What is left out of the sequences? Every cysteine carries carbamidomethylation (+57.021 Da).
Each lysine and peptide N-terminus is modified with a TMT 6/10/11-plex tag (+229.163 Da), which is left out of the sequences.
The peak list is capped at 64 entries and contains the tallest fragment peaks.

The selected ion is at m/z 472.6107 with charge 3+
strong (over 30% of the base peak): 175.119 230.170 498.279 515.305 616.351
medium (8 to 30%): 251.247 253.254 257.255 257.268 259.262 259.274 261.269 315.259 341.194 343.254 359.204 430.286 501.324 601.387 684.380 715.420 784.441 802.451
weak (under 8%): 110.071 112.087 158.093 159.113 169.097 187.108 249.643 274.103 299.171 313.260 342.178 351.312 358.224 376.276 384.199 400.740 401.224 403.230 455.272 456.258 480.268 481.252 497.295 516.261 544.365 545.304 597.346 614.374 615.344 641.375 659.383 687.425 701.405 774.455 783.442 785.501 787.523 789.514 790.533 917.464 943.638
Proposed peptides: {"LSADVSVPSRR": "near certain"}
Chemical formula: C57[13C]4H107N18[15N]O19
Precursor mass error: +0.5 ppm
Share of listed intensity explained: 62%
Bonds covered: 8 of 10
Organism: Mytilus galloprovincialis
Neutral mass: 1414.810 Da
Order not shown by the fragments: P8-R10
Matched peaks: 616.351 b4; 515.305 y4; 230.170 cleaved tag; 498.279 y4-NH3; 175.119 y1; 715.420 b5; 501.324 b3; 315.259 a1; 343.254 b1; 802.451 b6; 684.380 y6-NH3; 430.286 b2; 784.441 b6-H2O; 341.194 internal PSR; 701.405 y6; 597.346 y5-NH3; 614.374 y5; 159.113 internal VS-CO; 274.103 internal SAD; 187.108 internal VS; 400.740 y7^2+; 497.295 y4-H2O; 774.455 a6; 687.425 a5; 112.087 immonium R-NH3; 401.224 y3-NH3; 783.442 y7-NH3; 249.643 y4-NH3^2+; 158.093 y1-NH3; 169.097 internal VS-H2O

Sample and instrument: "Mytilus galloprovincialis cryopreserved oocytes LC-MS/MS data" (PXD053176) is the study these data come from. Biological source: Mytilus galloprovincialis. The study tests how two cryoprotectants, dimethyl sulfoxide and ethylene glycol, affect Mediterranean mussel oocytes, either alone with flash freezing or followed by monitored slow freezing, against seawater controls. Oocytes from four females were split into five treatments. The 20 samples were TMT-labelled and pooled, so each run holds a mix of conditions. Recorded for this sample: material: oocytes; multiplexed conditions: seawater control, DMSO 1.5 M, ethylene glycol 1.5 M, each cryoprotectant with flash freezing or monitored slow freezing; fraction: 6. Peptides were generated by digestion with trypsin. MS/MS acquired on LTQ Orbitrap Elite.